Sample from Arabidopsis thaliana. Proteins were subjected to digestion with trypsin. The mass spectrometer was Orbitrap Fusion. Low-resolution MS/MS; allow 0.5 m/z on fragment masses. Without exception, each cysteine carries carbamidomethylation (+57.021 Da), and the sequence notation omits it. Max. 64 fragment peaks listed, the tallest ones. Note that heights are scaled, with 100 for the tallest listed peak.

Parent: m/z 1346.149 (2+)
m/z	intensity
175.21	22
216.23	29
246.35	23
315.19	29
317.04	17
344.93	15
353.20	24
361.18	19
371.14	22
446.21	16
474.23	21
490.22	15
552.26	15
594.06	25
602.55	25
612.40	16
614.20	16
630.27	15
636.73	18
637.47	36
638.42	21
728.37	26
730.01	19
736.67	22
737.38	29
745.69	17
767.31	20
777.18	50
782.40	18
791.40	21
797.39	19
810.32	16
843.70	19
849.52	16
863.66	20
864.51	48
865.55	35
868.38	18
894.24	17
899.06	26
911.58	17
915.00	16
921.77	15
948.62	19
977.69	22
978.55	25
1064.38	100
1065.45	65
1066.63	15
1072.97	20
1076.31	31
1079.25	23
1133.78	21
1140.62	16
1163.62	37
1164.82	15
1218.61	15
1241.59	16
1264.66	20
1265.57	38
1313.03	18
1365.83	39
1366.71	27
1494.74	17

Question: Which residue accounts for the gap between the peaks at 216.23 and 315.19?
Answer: The interval measures 98.96 and matches valine (V), residue mass 99.07.

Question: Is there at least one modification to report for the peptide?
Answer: Modifications to report: none.

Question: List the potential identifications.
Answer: SQVFTTYQDQQTTVSIQVFEGER, probability 0.99

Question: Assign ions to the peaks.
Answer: 1064.38 (y9) | 1065.45 (y9 13C) | 864.51 (y7) | 1365.83 (y12) | 1163.62 (y10) | 637.47 (y5) | 315.19 (b3) | 216.23 (b2) | 1366.71 (y12 13C) | 736.67 (y6) | 175.21 (y1) | 977.69 (y8) | 1264.66 (y11) | 361.18 (y3) | 810.32 (b7-17) | 490.22 (y4)

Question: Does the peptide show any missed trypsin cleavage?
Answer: No.

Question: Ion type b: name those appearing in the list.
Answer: b2 and b3.

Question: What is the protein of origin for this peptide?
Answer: Heat shock 70 kDa protein BIP1 (BIP1, Q9LKR3), residues 456 to 478; it is shared, with other genes numbering 4.

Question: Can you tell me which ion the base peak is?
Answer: The identity of the m/z 1064.38 peak is y9: the last 9 residues (SIQVFEGER), charge 1+.